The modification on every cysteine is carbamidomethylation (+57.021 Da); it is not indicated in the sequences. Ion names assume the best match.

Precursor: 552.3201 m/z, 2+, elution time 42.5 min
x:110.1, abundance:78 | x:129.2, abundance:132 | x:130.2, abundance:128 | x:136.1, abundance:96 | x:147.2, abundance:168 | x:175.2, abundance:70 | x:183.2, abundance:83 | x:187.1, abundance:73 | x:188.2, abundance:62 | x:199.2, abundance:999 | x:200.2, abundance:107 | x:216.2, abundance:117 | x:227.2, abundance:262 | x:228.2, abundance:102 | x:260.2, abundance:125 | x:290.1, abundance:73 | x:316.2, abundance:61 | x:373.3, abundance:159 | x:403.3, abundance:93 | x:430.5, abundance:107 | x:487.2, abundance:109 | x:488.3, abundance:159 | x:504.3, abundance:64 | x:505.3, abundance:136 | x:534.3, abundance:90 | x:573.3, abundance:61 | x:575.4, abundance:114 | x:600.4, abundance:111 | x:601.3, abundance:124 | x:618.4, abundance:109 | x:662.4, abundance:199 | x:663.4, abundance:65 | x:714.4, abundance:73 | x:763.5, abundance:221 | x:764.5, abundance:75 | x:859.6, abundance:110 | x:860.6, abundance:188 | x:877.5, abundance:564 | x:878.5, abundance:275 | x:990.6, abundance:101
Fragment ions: a2 at 199.2, y8 at 877.5, y8+i at 878.5, b2 at 227.2, y7 at 763.5, y6 at 662.4, y8-NH3 at 860.6, y1 at 147.2, y3 at 373.3, y4 at 488.3, y1-H2O at 129.2, y2 at 260.2, y5 at 575.4, y9 at 990.6, y7+i at 764.5, b7-NH3 at 714.4, y6+i at 663.4
Proposed peptide: LLNTSSDLIK - high, 99%
Calculated mass: 1102.6234 Da
Precursor error: +2.0 ppm
Share of listed intensity explained: 64%
Backbone bonds with an ion: 9 of 9
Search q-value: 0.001
From protein: Uncharacterized protein (Tb10.6k15.1120, Q38A46)
Protein positions: 397-406
Species: Trypanosoma brucei
Order taken from the database: none

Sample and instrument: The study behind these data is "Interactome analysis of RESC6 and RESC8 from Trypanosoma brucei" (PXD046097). Species of origin: Trypanosoma brucei. Experimental condition: strain: procyclic form 29-13; material: mitochondrial extract; extract: streptavidin pulldown of biotinylated proteins; genotype: RESC8-TurboID, RESC14 RNAi. Protease for the digest: trypsin. Fragmentation: HCD; instrument: Orbitrap Fusion Lumos. The fragment scans are low resolution (about ±0.5 m/z).